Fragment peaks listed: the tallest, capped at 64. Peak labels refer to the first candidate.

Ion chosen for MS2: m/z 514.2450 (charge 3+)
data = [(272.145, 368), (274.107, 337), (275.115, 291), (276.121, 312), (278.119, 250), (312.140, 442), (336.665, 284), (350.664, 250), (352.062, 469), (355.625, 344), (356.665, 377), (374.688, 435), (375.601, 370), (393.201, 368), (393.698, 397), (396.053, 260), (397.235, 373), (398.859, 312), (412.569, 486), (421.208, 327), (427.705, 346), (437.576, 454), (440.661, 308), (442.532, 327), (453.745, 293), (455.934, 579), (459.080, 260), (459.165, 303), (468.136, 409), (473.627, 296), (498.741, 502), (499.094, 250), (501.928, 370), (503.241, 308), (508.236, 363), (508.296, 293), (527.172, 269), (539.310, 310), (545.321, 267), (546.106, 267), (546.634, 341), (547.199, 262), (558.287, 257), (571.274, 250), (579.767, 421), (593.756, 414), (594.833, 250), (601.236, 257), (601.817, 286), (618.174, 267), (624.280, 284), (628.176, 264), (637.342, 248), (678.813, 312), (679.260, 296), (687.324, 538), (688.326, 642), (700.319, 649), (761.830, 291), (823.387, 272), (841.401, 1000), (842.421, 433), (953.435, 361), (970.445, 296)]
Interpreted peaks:
558.29 → y5
687.32 → y6
841.40 → y8
421.21 → y8(2+)
970.45 → y9
624.28 → y11(2+)
571.27 → b4
700.32 → b5
350.66 → b5(2+)
427.71 → b7(2+)
823.39 → y8-H2O
508.24 → prec-H2O(3+)
Proposed peptides:
* RHNYEGPETHTSL (confidence 90%)
Modified residues: none | Theoretical neutral mass: 1539.7066 Da | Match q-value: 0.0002 | Measured neutral mass: 1539.713 Da

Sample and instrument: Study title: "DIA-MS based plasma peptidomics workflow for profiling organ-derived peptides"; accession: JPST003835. Derived from Mus musculus. The sample: material: liver; extract: endogenous peptide extract. No protease was used to prepare these peptides. Data were collected on timsTOF HT.